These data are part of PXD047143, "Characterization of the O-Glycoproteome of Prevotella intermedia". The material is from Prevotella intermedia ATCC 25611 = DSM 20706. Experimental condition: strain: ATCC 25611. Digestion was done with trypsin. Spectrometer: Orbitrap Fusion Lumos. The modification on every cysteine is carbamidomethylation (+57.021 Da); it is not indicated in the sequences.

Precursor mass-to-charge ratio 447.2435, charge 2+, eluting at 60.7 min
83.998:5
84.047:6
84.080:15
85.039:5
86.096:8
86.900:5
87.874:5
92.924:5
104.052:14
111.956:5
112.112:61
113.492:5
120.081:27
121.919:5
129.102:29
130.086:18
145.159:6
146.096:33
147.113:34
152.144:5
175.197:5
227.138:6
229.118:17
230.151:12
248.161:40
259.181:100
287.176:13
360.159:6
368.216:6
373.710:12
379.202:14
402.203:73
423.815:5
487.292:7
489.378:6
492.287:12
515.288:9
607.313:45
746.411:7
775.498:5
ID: not identified
Observed mass: 892.472 Da